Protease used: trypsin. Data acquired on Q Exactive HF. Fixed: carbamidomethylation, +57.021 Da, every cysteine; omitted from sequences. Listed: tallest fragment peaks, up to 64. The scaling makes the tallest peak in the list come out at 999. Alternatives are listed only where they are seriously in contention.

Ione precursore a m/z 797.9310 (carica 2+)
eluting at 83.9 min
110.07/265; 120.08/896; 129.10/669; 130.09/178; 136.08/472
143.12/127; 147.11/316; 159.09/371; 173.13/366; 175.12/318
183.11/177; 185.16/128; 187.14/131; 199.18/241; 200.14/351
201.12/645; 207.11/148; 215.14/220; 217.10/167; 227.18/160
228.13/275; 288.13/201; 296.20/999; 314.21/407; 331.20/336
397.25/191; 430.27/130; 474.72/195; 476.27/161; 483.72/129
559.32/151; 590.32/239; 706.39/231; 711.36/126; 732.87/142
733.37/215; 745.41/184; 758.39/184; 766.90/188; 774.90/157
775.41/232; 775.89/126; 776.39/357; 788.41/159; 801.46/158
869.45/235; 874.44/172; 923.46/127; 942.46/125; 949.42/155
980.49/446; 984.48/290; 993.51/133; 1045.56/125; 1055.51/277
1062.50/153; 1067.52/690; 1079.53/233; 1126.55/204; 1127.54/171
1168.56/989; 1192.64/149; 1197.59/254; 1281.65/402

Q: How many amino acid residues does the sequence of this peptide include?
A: Peptide length = 14 residues.

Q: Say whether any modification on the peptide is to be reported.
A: No, none to report.

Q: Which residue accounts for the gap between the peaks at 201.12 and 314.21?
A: The gap equals 113.09 and corresponds to leucine or isoleucine (L/I), which has a residue mass of 113.08.

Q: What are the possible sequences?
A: LSILTSGFWNSIEK - almost certain, 99%

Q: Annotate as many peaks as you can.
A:
| m/z | ion |
|---|---|
| 147.11 | y1 |
| 476.27 | y4 |
| 590.32 | y5 |
| 776.39 | y6 |
| 923.46 | y7 |
| 980.49 | y8 |
| 1067.52 | y9 |
| 1168.56 | y10 |
| 1281.65 | y11 |
| 201.12 | b2 |
| 314.21 | b3 |
| 129.10 | y1-18 |
| 130.09 | y1-17 |
| 758.39 | y6-18 |
| 732.87 | y13-17^2 |
| 183.11 | b2-18 |
| 296.20 | b3-18 |
| 801.46 | b8-18 |
| 173.13 | a2 |
| 187.14 | internal LT-28 |
| 199.18 | internal IL-28 |
| 215.14 | internal LT |
| 227.18 | internal IL |
| 120.08 | imm F |
| 159.09 | imm W |
| 733.37 | y13-17^2 iso1 |